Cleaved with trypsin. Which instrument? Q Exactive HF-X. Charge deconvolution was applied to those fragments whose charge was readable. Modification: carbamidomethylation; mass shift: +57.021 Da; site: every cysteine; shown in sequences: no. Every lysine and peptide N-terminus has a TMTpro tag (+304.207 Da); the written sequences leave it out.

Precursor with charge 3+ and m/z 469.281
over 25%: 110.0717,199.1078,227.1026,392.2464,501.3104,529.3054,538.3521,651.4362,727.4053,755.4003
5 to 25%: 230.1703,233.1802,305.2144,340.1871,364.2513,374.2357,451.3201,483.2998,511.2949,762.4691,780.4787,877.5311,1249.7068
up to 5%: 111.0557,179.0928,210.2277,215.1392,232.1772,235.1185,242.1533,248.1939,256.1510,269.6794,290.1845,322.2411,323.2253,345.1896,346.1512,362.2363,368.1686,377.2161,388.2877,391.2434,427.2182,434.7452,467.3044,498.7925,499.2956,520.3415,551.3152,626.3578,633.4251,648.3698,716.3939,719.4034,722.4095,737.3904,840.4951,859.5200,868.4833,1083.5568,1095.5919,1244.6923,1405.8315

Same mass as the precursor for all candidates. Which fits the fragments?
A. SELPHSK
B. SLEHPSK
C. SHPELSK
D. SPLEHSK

Option C. Matched b and y ions: 6 for A, 6 for B, 12 for C and 6 for D.

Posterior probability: 99%
Peak identities:
mz,ion
110.07,Imm-H
199.11,PE-CO internal
227.10,PE internal
235.12,HP internal
256.15,b2-H2O++
269.68,y2++
305.21,intact tag
340.19,PEL internal
364.25,a1+
392.25,b1+
427.22,PELS internal
434.75,b5++
451.32,y1+
498.79,y6-H2O++
501.31,a2+
511.29,b2-H2O+
520.34,y2-H2O+
529.31,b2+
538.35,y2+
626.36,b3+
633.43,y3-H2O+
651.44,y3+
727.41,a4+
737.39,b4-H2O+
755.40,b4+
762.47,y4-H2O+
780.48,y4+
840.50,a5+
859.52,y5-H2O+
868.48,b5+
877.53,y5+
1405.83,precursor+